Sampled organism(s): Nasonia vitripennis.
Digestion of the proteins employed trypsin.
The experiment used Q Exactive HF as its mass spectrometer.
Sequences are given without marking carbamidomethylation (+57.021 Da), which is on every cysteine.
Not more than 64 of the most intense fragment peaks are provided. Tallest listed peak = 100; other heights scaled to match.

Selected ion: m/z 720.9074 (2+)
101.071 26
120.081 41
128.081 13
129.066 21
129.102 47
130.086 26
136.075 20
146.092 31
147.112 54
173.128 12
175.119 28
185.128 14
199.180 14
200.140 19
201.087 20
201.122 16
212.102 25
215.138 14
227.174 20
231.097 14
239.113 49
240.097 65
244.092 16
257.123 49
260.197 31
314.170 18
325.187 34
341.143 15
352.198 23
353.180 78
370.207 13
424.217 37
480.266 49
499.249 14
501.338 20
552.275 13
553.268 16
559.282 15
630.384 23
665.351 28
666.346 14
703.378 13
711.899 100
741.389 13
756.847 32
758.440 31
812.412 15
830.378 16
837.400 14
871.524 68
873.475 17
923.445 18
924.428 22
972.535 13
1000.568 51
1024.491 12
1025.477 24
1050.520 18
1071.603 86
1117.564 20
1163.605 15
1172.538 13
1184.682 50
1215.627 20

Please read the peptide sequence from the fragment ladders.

The neutral mass is 1439.800 Da for the 2+ precursor at m/z 720.9074.

y ladder from the C-terminus, baseline water + proton = 19.018:
y1 147.112: +128.094 = K
y2 260.197: +113.085 = L/I
y4 501.338: +241.141 = tentatively L/I + Q, order unknown
y5 630.384: +129.046 = E
y6 758.440: +128.056 = Q
y7 871.524: +113.084 = L/I
y8 1000.568: +129.044 = E
y9 1071.603: +71.035 = A
y10 1184.682: +113.079 = L/I
Last y ion to whole peptide (MH+): 256.13 = possibly Q + Q

b ions: N-terminus first, starting mass one proton (1.007):
b2 257.123: +256.116 = possibly Q + Q
b3 370.207: +113.084 = L/I

Combined: [256.116 Da]LAELQE[241.141 Da]LK. These steps give only the mass of each gap. L stands for leucine or isoleucine, which have the same mass.

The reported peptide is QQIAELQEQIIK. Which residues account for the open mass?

Gap 256.116 -> QQ (256.117)
Gap 241.141 -> QI (241.143)
Whole peptide: calculated 1439.798 Da, measured 1439.800.

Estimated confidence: 99%
Ion assignments: 101.071 a(1), 129.102 y(1)-H2O, 130.086 y(1)-NH3, 147.112 y(1), 185.128 int. IA, 199.180 int. II-CO, 201.087 int. AE, 227.174 int. II, 239.113 b(2)-H2O, 240.097 b(2)-NH3, 257.123 b(2), 260.197 y(2), 314.170 int. IAE, 352.198 b(3)-H2O, 353.180 b(3)-NH3, 370.207 b(3), 424.217 b(4)-NH3, 499.249 int. LQEQ, 501.338 y(4), 552.275 b(5)-H2O, 553.268 b(5)-NH3, 630.384 y(5), 666.346 b(6)-NH3, 711.899 precursor-H2O^2, 758.440 y(6), 871.524 y(7), 923.445 b(8)-NH3, 1000.568 y(8), 1050.520 b(9)-H2O, 1071.603 y(9), 1163.605 b(10)-H2O, 1184.682 y(10)